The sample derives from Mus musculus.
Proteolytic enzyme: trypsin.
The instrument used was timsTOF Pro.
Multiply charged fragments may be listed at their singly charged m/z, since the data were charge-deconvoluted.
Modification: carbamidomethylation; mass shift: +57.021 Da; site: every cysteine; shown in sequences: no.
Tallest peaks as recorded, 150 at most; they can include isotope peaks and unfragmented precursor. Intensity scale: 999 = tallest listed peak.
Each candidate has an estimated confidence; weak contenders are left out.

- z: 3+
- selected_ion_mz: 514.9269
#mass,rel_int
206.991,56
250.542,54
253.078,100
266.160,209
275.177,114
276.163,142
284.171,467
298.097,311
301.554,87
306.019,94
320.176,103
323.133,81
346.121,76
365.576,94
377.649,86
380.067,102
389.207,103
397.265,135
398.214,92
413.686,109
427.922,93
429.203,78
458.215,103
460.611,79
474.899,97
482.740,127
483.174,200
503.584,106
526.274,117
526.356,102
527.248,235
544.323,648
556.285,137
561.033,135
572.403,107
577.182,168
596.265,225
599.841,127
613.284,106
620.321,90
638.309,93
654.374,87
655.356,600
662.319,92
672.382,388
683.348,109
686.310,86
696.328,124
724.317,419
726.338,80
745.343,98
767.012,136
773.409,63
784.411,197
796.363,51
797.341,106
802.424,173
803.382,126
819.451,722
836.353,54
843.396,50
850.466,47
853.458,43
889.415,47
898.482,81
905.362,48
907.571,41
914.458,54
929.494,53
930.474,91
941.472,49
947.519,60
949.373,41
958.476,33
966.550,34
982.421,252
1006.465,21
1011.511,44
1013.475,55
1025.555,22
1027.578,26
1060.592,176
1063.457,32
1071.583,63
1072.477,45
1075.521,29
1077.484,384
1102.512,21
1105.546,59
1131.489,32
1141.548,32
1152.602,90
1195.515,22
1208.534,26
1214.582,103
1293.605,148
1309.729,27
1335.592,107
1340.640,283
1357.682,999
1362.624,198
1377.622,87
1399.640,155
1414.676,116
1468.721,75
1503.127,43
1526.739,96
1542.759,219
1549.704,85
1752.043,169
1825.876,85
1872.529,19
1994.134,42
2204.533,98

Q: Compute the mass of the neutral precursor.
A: With 1.00728 as the proton mass, (m/z − 1.00728) × 3 = 1541.759 Da.

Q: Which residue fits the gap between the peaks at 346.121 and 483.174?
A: Spacing 137.053 -> histidine (H), residue mass 137.059.

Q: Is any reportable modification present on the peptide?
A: No reportable modification.

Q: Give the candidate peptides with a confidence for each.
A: GQCHLQFQFIHK (0.99)

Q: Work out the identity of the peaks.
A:
266.160 y2-H2O
284.171 y2
298.097 int CH
346.121 b3
483.174 b4
526.274 int HLQF
544.323 y4
596.265 b5
655.356 y5-NH3
672.382 y5
696.328 a6
724.317 b6
802.424 y6-NH3
819.451 y6
930.474 y7-NH3
947.519 y7
982.421 b8-NH3
1060.592 y8
1340.640 y10-NH3
1357.682 y10
1468.721 y11-NH3
1542.759 prec

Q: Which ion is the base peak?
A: The peak at m/z 1357.682 comes from y10, that is, the last 10 residues (CHLQFQFIHK), charge 1+.

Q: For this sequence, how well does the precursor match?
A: Computed m/z 514.9260, giving +1.8 ppm error.

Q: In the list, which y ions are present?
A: y2, y4, y5, y6, y7, y8 and y10.

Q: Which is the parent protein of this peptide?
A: Protein unc-13 homolog D (Unc13d, B2RUP2), residues 273 to 284.